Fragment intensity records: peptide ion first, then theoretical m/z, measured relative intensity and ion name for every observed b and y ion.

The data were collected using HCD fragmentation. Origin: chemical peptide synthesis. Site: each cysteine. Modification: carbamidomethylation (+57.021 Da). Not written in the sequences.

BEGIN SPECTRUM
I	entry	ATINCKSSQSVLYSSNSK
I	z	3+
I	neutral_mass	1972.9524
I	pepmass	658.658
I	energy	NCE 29
1) 147.113|17.0 <y1>
2) 173.092|18.0 <b2>
3) 234.145|10.0 <y2>
4) 348.188|5.0 <y3>
5) 400.219|5.0 <b4>
6) 435.220|15.0 <y4>
7) 495.737|7.0 <b9++>
8) 522.252|51.0 <y5>
9) 539.253|10.0 <b10++>
10) 560.250|7.0 <b5>
11) 685.315|100.0 <y6>
12) 707.862|7.0 <y13++>
13) 775.377|6.0 <b7>
14) 787.878|17.0 <y14++>
15) 798.399|96.0 <y7>
16) 844.899|35.0 <y15++>
17) 897.468|14.0 <y8>
18) 901.441|24.0 <y16++>
19) 951.965|5.0 <y17++>
20) 984.500|22.0 <y9>
21) 990.467|7.0 <b9>
22) 1077.499|9.0 <b10>
23) 1176.568|6.0 <b11>
24) 1286.622|5.0 <y12>
END SPECTRUM

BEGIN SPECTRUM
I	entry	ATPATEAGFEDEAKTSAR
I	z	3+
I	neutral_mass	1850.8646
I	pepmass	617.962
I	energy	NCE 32
1) 173.092|24.7 <b2>
2) 175.119|7.5 <y1>
3) 246.156|2.2 <y2>
4) 270.145|19.4 <b3>
5) 281.669|3.2 <y5++>
6) 317.188|8.6 <y6++>
7) 333.188|8.6 <y3>
8) 341.182|3.2 <b4>
9) 381.709|5.4 <y7++>
10) 434.236|28.0 <y4>
11) 439.222|9.7 <y8++>
12) 442.230|3.2 <b5>
13) 503.744|8.6 <y9++>
14) 562.331|17.2 <y5>
15) 577.278|14.0 <y10++>
16) 605.789|49.4 <y11++>
17) 633.368|18.3 <y6>
18) 641.307|73.1 <y12++>
19) 642.309|9.7 <b7>
20) 705.828|35.5 <y13++>
21) 756.352|100.0 <y14++>
22) 762.410|14.0 <y7>
23) 791.871|54.8 <y15++>
24) 840.397|43.0 <y16++>
25) 877.437|22.6 <y8>
26) 1006.480|20.4 <y9>
27) 1153.548|7.5 <y10>
28) 1210.570|17.2 <y11>
29) 1281.607|14.0 <y12>
30) 1410.650|2.2 <y13>
31) 1511.697|1.1 <y14>
END SPECTRUM

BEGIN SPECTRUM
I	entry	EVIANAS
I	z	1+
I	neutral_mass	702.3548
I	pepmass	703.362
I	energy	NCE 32
1) 229.118|100.0 <b2>
2) 291.130|9.0 <y3>
3) 342.202|53.0 <b3>
4) 362.167|12.0 <y4>
5) 413.239|11.0 <b4>
6) 598.320|12.0 <b6>
END SPECTRUM

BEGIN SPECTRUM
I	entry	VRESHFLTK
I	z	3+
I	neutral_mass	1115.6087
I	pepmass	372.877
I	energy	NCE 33
1) 147.113|27.4 <y1>
2) 248.160|36.8 <y2>
3) 256.177|6.3 <b2>
4) 305.159|52.6 <b5++>
5) 361.245|11.6 <y3>
6) 366.706|1.1 <y6++>
7) 378.693|24.2 <b6++>
8) 385.219|10.5 <b3>
9) 435.235|2.1 <b7++>
10) 472.251|32.6 <b4>
11) 508.313|9.5 <y4>
12) 609.310|100.0 <b5>
13) 756.379|11.6 <b6>
END SPECTRUM

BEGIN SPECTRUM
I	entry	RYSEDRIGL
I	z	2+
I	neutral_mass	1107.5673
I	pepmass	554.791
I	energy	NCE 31
1) 132.102|17.0 <y1>
2) 189.123|41.0 <y2>
3) 404.191|90.0 <b6++>
4) 458.309|100.0 <y4>
5) 460.733|10.0 <b7++>
6) 489.244|22.0 <b8++>
7) 536.246|68.0 <b4>
8) 573.336|59.0 <y5>
9) 651.273|98.0 <b5>
10) 789.410|54.0 <y7>
11) 952.473|100.0 <y8>
END SPECTRUM

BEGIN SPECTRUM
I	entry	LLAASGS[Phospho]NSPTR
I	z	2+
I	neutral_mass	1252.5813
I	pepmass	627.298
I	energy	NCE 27
1) 175.119|7.0 <y1>
2) 227.175|92.0 <b2>
3) 276.167|2.0 <y2>
4) 298.213|55.0 <b3>
5) 369.250|12.0 <b4>
6) 373.219|19.0 <y3>
7) 443.177|10.0 <y8++>
8) 456.282|4.0 <b5>
9) 460.251|10.0 <y4>
10) 478.695|9.0 <y9++>
11) 514.214|31.0 <y10++>
12) 570.756|16.0 <y11++>
13) 574.294|10.0 <y5>
14) 741.293|7.0 <y6>
15) 798.314|21.0 <y7>
16) 881.376|2.0 <b9>
17) 885.346|62.0 <y8>
18) 956.383|51.0 <y9>
19) 1027.420|100.0 <y10>
20) 1140.505|5.0 <y11>
END SPECTRUM

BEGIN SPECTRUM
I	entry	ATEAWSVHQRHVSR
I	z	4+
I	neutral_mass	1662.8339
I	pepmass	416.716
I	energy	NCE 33
1) 173.092|18.0 <b2>
2) 175.119|11.0 <y1>
3) 249.643|2.0 <y4++>
4) 262.151|3.0 <y2>
5) 302.135|3.0 <b3>
6) 307.171|5.0 <y7+++>
7) 327.693|4.0 <y5++>
8) 340.193|2.0 <y8+++>
9) 361.219|3.0 <y3>
10) 369.204|5.0 <y9+++>
11) 391.723|14.0 <y6++>
12) 431.230|10.0 <y10+++>
13) 454.909|6.0 <y11+++>
14) 460.252|34.0 <y7++>
15) 498.278|7.0 <y4>
16) 509.786|21.0 <y8++>
17) 553.302|100.0 <y9++>
18) 646.342|53.0 <y10++>
19) 681.861|42.0 <y11++>
20) 746.382|4.0 <y12++>
END SPECTRUM

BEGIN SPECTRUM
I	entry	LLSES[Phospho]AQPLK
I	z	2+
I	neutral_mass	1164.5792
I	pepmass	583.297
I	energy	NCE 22
1) 147.113|12.0 <y1>
2) 227.175|48.0 <b2>
3) 260.197|7.0 <y2>
4) 314.207|4.0 <b3>
5) 357.250|30.0 <y3>
6) 443.250|4.0 <b4>
7) 470.213|16.0 <y8++>
8) 485.308|2.0 <y4>
9) 526.755|11.0 <y9++>
10) 556.345|2.0 <y5>
11) 723.344|8.0 <y6>
12) 809.344|9.0 <b7>
13) 852.386|6.0 <y7>
14) 939.418|100.0 <y8>
15) 1052.502|5.0 <y9>
END SPECTRUM